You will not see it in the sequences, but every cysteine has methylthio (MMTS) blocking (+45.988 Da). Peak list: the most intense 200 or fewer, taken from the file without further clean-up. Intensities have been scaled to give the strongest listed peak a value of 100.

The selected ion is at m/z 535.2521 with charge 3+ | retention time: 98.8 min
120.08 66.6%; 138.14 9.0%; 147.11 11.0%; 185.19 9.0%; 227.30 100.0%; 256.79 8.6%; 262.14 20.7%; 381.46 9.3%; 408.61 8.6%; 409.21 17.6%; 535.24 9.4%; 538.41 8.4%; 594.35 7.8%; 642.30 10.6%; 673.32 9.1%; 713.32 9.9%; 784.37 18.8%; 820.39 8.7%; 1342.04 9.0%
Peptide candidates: {"EDHLFAAFTYFDK": 0.99}
Theoretical neutral mass: 1602.7355 Da; Precursor mass error: -0.6 ppm; Share of listed intensity explained: 49%; Cleavages seen: 7 of 12; Measured neutral mass: 1602.734 Da; Residues the ladder does not order: E1-F5, T9-Y10
Annotation:
imm(F) 120.08
y2 262.14
b7 784.37
y3 409.21
y1 147.11
b5 642.30
b6 713.32
y5 673.32
y6 820.39

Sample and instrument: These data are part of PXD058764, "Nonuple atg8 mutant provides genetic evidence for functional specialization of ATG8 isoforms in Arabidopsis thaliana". Sample species: Arabidopsis thaliana. Sample conditions: strain: Col-0; material: seedlings, 7-day-old; extract: streptavidin pull-down of biotinylated proteins, on-bead trypsin digest. Digested with trypsin. Data were collected with HCD fragmentation on Orbitrap Exploris 480.